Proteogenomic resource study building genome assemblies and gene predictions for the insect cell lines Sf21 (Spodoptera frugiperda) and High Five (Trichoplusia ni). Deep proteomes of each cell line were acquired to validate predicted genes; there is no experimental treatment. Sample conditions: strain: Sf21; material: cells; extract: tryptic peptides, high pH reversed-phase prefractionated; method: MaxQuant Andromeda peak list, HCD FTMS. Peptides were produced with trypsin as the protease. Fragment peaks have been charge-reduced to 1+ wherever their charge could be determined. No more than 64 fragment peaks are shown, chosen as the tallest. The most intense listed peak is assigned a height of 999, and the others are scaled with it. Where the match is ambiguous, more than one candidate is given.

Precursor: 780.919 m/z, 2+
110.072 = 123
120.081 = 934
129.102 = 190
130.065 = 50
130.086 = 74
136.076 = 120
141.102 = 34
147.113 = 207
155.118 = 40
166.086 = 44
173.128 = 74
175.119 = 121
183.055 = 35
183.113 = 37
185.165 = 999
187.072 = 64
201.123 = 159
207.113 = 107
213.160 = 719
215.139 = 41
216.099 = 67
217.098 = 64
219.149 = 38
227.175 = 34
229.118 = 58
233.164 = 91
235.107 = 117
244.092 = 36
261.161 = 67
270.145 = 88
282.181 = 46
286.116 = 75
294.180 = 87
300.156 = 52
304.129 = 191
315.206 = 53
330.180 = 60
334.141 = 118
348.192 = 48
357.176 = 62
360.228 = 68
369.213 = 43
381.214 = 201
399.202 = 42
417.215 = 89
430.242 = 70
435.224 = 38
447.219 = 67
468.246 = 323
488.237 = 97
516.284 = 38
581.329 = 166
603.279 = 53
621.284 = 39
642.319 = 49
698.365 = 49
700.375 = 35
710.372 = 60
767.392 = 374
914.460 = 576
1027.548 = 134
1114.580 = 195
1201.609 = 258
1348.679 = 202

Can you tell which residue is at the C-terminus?
It is lysine (K).

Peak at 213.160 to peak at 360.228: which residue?
A gap of 147.068 fits phenylalanine (F), residue mass 147.068.

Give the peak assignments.
  147.113 y1 +K
  294.180 y2 +F
  381.214 y3 +S
  468.246 y4 +S
  581.329 y5 +L
  710.372 y6 +E
  767.392 y7 +G
  914.460 y8 +F
  1027.548 y9 +I
  1114.580 y10 +S
  1201.609 y11 +S
  1348.679 y12 +F
  213.160 b2 +VL
  360.228 b3 +F
  129.102 y1-H2O
  130.086 y1-NH3
  516.284 b5-H2O
  185.165 a2
  173.128 internal SI-CO
  183.113 internal SI-H2O
  187.072 internal GE
  201.123 internal SI
  207.113 internal FS-CO
  217.098 internal FS-H2O
  233.164 internal LF-CO
  235.107 internal FS
  261.161 internal LF
  300.156 internal GEL
  330.180 internal LFS-H2O
  334.141 internal FGE
  348.192 internal LFS
  435.224 internal LFSS
  120.081 Imm-F

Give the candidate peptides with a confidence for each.
VLFSSIFGELSSFK
Confidence: 99%
Lower-ranked matches: none in contention

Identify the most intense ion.
The annotation at m/z 185.165 is a2, which stands for the first 2 residues (VL), charge 1+, minus CO.

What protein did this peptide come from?
Maestro heat-like repeat-containing protein family member 1 (LOC118273114, A0A9R0DA59, Spodoptera frugiperda), residues 855 to 868 (other genes whose proteins hold it: 1).

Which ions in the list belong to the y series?
y1, y2, y3, y4, y5, y6, y7, y8, y9, y10, y11 and y12.

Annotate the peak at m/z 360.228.
m/z 360.228 is identified as b3, representing the first 3 residues (VLF), charge 1+.